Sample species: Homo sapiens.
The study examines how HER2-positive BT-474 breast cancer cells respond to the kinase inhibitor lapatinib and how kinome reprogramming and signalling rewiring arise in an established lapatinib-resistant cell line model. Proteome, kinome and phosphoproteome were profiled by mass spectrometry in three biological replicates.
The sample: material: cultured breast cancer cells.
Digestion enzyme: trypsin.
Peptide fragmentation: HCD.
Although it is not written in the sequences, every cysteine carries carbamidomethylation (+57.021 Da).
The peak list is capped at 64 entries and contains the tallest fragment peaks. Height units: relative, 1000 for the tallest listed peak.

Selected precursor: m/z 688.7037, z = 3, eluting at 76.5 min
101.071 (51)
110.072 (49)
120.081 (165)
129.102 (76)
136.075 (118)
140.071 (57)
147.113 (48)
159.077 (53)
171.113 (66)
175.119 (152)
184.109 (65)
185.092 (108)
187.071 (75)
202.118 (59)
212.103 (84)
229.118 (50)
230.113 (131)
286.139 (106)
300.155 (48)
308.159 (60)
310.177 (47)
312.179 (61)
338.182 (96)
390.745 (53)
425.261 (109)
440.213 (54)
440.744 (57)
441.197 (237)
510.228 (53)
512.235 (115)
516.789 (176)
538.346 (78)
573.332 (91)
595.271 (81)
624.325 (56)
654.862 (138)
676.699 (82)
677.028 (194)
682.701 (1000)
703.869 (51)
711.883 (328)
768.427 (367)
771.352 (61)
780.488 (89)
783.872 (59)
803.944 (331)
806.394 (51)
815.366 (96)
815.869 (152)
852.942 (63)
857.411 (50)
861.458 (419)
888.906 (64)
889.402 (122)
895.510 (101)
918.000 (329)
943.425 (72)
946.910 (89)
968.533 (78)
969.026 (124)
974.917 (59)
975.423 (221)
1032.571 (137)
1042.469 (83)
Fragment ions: y1 +R (175.119), y2 +H (312.179), y3 +I (425.261), y4 +I (538.346), y6 +NK (780.488), y6(2+) (390.745), y7 +D (895.510), y8 +H (1032.571), y8(2+) (516.789), y9(2+) +L (573.332), y10(2+) +Y (654.862), y11(2+) +N (711.883), y12(2+) +L (768.427), y13(2+) +A (803.944), y14(2+) +D (861.458), y15(2+) +L (918.000), y16(2+) +T (968.533), b2 +QT (230.113), y14-17(2+) (852.942), b2-18 (212.103), b4-18 (440.213), b4-17 (441.197), b5-17 (512.235), a1 (101.071), a2 (202.118), precursor-18(3+) (682.701), internal DA-28 (159.077), internal DA (187.071), internal LD (229.118), internal LDA (300.155), immonium H (110.072), immonium Y (136.075)
Match: QTLDALNYLHDNKIIHR [very high]
Elemental formula: C91H146N28O27
Calculated monoisotopic mass: 2063.0912 Da
Precursor error: -0.9 ppm
Matched intensity: 65%
Protein: STE20-like serine/threonine-protein kinase (SLK, Q9H2G2)
Protein positions: 138-154
Species: Homo sapiens